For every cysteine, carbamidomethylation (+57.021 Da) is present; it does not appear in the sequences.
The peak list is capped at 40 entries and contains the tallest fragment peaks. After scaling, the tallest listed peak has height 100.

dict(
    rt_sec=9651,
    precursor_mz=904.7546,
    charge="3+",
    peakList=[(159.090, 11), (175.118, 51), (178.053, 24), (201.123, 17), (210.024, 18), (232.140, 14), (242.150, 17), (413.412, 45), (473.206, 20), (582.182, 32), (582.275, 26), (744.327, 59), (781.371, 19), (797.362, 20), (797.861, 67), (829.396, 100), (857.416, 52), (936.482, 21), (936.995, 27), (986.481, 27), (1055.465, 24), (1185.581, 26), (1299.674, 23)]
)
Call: IQEADNDPTAPPYDSIQIYGYEGR (strong, 90%)
Modifications: none
Formula: C119H174N30O43
Calculated mass: 2711.2351 Da
Precursor error: +2.5 ppm
Share of listed intensity explained: 51%
Bond coverage: 7 of 23
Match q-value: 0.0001
Source protein: Cadherin-11 (Cdh11, P55288)
Location: 725-748
Organism: Mus musculus
Observed mass: 2711.242 Da
Annotated peaks: 175.118 [y1+], 201.123 [internal-SI], 232.140 [y2+], 242.150 [b2+], 473.206 [internal-PPYD], 744.327 [y6+], 829.396 [y14++], 857.416 [y7+], 1055.465 [b10+], 1185.581 [y10+]

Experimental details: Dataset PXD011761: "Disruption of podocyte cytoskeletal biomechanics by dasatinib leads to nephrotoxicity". The sample comes from Mus musculus. Conditions of this sample: strain: conditionally immortalized mouse podocyte line; material: differentiated podocytes (cultured cells); treatment: dasatinib; dose: 2 µM; time: 1 h treatment; extract: phosphotyrosine immunoprecipitation, in-gel trypsin digest. Protease used: trypsin. The mass spectrometer was Q Exactive.